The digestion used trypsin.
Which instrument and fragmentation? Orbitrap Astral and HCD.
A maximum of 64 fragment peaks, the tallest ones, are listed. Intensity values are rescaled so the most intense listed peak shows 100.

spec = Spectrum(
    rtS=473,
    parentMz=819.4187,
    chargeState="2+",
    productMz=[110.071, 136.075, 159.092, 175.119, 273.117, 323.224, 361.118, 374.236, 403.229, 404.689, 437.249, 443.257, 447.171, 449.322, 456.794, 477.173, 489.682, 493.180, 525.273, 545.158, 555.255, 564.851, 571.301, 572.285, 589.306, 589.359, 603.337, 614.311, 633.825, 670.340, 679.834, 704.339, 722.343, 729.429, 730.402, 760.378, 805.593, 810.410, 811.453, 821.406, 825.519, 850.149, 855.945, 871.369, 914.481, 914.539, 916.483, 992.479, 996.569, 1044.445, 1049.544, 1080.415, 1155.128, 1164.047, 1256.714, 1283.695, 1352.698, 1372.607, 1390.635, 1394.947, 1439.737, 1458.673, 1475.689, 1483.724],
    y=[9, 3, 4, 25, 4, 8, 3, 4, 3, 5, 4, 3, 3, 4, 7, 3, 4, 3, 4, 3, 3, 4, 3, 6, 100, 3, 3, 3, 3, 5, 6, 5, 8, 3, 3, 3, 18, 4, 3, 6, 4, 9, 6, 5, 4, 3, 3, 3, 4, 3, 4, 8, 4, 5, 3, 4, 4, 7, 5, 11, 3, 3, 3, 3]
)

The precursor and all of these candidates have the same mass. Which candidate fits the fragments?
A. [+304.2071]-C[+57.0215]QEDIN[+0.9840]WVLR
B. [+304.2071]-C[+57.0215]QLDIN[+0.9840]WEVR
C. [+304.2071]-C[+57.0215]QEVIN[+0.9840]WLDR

Answer C: [+304.2071]-C[+57.0215]QEVIN[+0.9840]WLDR. b and y ions matched to peaks: 3 for A, 6 for B and 8 for C.

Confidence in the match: 98%
Assigned peaks:
Imm-W	159.092
y(1)+	175.119
y(2)-NH3+	273.117
y(3)+	403.229
a(1)+	437.249
y(4)-H2O+	571.301
y(4)-NH3+	572.285
y(4)+	589.306
y(5)+	704.339
b(3)+	722.343
p-H2O++	810.410
b(4)+	821.406
y(7)+	916.483
b(6)+	1049.544